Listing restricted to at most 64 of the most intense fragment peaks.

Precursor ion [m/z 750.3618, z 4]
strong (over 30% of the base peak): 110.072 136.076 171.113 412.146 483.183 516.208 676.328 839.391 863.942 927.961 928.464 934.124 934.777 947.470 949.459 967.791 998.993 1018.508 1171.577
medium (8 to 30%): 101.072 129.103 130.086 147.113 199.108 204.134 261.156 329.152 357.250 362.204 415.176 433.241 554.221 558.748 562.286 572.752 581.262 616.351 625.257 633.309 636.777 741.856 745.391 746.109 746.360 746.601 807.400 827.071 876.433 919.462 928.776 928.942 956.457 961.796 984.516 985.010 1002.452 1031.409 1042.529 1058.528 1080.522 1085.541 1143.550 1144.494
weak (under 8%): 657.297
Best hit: PTGTYHGDSDLQLERINVYYNEATGGK - very high, 99%
Modifications: none
Monoisotopic mass: 2997.4104 Da
Precursor mass error: +2.5 ppm
Matched intensity: 72%
Cleavages seen: 19 of 26
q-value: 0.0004
Protein: Tubulin beta-4B chain (Tubb4b, P68372)
Protein positions: 32-58
Taxon: Mus musculus
Specificity: one end was not made by the enzyme
Order not fixed by the main ion series: G3-Y5, G7-D8, S9-D10, E14-N17
Matched peaks:
101.072: imm Q
110.072: imm H
129.103: y1-H2O+
130.086: y1-NH3+
136.076: imm Y
147.113: y1+
171.113: a2+
199.108: b2+
204.134: y2+
261.156: y3+
329.152: b6++
362.204: y4+
415.176: b8++
433.241: y5+
516.208: b10++
562.286: y6+
572.752: b11++
633.309: b17+++
636.777: b12++
657.297: b6+
676.328: y7+
746.109: p-NH3++++
746.360: p-NH3++++ isotope
807.400: y14++
827.071: y22+++
839.391: y8+
863.942: y15++
919.462: y16-NH3++
927.961: y16++
928.464: y16++ isotope
934.124: y25+++
949.459: b17++
967.791: y26+++
984.516: y17++
985.010: y17++ isotope
998.993: b18++
1002.452: y9+
1031.409: b10+
1080.522: b19++
1085.541: y19++
1144.494: b11+
1171.577: y21++

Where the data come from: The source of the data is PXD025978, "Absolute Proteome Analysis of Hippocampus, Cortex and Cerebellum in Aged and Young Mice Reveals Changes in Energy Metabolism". The analysed material came from Mus musculus. Sample conditions: strain: C57BL/10J; extract: SDS lysate, MED FASP LysC and trypsin digest. The digesting enzyme was trypsin. Mass spectrometer Q Exactive HF, fragmentation HCD.